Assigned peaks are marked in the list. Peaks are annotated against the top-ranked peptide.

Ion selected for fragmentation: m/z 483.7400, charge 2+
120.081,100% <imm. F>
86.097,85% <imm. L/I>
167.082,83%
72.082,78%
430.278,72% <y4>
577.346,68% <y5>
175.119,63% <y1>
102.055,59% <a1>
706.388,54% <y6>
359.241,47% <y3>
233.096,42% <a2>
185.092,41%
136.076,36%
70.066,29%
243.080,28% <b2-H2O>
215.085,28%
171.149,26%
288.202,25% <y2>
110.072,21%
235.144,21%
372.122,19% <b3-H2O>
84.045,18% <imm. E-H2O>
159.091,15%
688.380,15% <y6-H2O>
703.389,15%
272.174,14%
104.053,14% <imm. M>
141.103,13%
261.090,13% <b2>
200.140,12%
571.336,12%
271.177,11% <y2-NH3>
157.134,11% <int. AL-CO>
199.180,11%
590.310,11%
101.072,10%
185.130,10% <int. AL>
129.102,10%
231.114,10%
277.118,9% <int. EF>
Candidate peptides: {"EMEFAALR": 0.99}
Calculated monoisotopic mass: 965.4641 Da
Error: +1.4 ppm
Intensity explained: 61%
Cleavages seen: 6 of 7
From protein: Phosphomethylpyrimidine synthase (thiC, Q0RSJ3)
Residues: 175-182
Species: Frankia alni
Measured neutral mass: 965.465 Da
Residues whose order the peaks leave open: E1-M2

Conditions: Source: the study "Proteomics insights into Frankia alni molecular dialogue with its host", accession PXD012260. The analysed material came from Frankia alni ACN14a. Proteins were digested with trypsin. The peptides were measured on Q Exactive.